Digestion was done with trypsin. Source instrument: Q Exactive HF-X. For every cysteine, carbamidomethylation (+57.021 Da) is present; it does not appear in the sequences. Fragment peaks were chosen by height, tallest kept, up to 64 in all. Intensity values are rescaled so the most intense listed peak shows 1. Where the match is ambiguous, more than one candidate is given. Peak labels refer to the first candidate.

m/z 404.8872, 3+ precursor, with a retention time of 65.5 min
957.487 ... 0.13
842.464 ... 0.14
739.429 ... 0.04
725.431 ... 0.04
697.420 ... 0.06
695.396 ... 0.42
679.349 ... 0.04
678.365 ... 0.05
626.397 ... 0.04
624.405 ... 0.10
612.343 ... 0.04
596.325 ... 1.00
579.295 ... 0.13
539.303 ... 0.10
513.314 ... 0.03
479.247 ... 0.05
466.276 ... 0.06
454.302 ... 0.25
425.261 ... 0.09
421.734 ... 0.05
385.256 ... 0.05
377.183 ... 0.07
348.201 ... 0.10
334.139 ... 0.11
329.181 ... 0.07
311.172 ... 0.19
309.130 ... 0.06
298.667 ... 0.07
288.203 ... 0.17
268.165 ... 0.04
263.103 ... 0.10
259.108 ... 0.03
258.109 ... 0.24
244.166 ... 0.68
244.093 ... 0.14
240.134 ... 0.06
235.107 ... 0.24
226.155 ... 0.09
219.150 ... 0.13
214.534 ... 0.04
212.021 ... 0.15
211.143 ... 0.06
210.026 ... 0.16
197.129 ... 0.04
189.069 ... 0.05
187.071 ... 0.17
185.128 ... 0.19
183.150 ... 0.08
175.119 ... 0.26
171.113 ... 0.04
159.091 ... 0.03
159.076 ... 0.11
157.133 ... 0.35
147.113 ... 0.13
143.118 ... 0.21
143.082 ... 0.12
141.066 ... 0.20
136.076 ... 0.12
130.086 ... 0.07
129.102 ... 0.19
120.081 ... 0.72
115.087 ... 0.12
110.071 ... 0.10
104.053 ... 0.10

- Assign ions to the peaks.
  175.119 (y1 +R), 288.203 (y2 +I), 425.261 (y3 +H), 539.303 (y4 +N), 596.325 (y5 +G), 298.667 (y5++), 695.396 (y6 +V), 348.201 (y6++), 842.464 (y7 +F), 421.734 (y7++), 957.487 (y8 +D), 479.247 (y8++), 185.128 (b2 +LA), 579.295 (y5-NH3), 678.365 (y6-NH3), 157.133 (a2), 115.087 (int AA-CO), 143.082 (int AA), 159.076 (int AD-CO), 187.071 (int AD), 235.107 (int DF-CO), 258.109 (int AAD), 263.103 (int DF), 309.130 (int GNH), 334.139 (int ADF), 110.071 (imm H), 120.081 (imm F)

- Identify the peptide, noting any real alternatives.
  LAADFVGNHIR (prob. 99%)

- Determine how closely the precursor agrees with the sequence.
  The expected m/z is 404.8876, making the error -1.1 ppm.

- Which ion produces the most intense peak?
  m/z 596.325 is identified as y5, representing the last 5 residues (GNHIR), charge 1+.

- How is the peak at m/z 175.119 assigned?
  Ion y1 is the peak at m/z 175.119: the last residue (R), charge 1+.

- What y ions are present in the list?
  y1, y2, y3, y4, y5, y6, y7 and y8.